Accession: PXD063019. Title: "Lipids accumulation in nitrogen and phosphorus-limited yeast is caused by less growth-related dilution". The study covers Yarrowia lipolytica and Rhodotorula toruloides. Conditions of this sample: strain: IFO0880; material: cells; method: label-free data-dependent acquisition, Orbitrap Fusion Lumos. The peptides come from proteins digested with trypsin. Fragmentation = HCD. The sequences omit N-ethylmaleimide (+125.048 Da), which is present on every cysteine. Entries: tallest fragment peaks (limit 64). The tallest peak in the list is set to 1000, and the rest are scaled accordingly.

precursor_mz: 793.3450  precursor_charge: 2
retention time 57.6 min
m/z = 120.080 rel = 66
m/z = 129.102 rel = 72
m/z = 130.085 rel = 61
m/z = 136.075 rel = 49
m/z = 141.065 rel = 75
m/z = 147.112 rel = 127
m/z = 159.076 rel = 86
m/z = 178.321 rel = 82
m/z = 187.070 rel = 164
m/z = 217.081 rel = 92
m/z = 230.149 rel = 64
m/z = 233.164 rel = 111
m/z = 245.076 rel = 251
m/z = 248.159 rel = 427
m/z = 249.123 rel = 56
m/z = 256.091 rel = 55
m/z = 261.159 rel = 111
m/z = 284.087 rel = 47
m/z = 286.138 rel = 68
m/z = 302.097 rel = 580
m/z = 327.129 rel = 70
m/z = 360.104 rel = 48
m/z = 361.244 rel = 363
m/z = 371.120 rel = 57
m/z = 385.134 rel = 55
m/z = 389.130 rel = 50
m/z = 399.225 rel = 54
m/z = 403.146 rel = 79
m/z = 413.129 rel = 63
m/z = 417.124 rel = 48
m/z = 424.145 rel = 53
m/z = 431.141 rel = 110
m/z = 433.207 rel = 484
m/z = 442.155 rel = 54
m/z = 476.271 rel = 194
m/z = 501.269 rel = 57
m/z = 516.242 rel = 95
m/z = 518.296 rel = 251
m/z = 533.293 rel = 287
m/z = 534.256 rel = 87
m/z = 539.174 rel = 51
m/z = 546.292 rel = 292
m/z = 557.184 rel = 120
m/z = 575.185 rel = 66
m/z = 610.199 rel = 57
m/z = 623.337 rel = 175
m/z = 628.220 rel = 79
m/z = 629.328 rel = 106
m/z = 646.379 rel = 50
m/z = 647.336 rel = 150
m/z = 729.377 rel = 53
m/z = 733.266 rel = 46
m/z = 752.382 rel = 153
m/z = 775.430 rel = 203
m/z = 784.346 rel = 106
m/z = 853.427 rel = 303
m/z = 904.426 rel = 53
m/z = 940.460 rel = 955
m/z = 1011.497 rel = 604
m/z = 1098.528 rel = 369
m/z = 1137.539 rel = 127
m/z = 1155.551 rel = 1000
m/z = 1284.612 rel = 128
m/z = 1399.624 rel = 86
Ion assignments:
147.112  y1 +K
248.159  y2 +T
361.244  y3 +I
476.271  y4 +D
623.337  y5 +F
752.382  y6 +E
853.427  y7 +T
940.460  y8 +S
1011.497  y9 +A
1098.528  y10 +S
1155.551  y11 +G
1399.624  y13 +DE
187.070  b2 +AD
302.097  b3 +D
431.141  b4 +E
733.266  b8
129.102  y1-H2O
130.085  y1-NH3
230.149  y2-H2O
1137.539  y11-H2O
284.087  b3-H2O
413.129  b4-H2O
557.184  b6-H2O
628.220  b7-H2O
159.076  a2
403.146  a4
784.346  precursor-H2O^2
217.081  internal-DE-CO
245.076  internal-DE
360.104  internal-DDE
389.130  internal-DEGS
417.124  internal-DDEG
120.080  Imm-F
Likeliest peptide: ADDEGSASTEFDITK - 0.99
Mods: none | Formula: C65H100N16O30 | Calculated monoisotopic mass: 1584.6791 Da | Precursor mass error: -2.3 ppm | Explained intensity: 68% | Cleavages seen: 13 of 14 | Measured neutral mass: 1584.675 Da